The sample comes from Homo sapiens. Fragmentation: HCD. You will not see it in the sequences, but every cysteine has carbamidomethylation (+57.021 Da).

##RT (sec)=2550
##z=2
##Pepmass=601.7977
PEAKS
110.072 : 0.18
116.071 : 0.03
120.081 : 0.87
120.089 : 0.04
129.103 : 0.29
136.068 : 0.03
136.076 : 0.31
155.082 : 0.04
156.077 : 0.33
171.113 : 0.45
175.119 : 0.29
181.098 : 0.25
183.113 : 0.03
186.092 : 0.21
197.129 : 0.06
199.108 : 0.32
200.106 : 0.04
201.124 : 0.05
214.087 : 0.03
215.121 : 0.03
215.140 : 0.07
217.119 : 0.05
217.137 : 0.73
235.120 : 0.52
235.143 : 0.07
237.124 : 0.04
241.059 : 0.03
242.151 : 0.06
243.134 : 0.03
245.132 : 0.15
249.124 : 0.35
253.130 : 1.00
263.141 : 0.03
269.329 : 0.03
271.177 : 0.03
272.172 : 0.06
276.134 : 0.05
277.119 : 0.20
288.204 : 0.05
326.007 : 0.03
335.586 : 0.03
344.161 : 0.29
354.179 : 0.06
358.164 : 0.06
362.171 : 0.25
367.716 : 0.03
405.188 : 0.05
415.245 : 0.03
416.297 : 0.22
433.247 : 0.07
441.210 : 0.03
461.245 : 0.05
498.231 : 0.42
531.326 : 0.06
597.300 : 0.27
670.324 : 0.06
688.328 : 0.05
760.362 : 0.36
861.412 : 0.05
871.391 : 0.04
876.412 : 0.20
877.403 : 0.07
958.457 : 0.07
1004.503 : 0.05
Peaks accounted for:
- 156.077: y1
- 253.130: y2
- 354.179: y3
- 441.210: y4
- 498.231: y5
- 597.300: y6
- 760.362: y7
- 861.412: y8
- 958.457: y9
- 245.132: b2
- 235.120: y2-H2O
- 217.137: a2
- 344.161: internal PTY-H2O
- 362.171: internal PTY
- 110.072: H immonium
- 136.076: Y immonium
Sequence: MLPTYVGSTPH
Estimated confidence: confident
Chemical formula: C54H83N13O16S
Monoisotopic mass: 1201.5801 Da
Precursor mass error: +0.6 ppm
Bonds covered: 9 of 10
Organism: Homo sapiens
Stretches of unproven order: M1-L2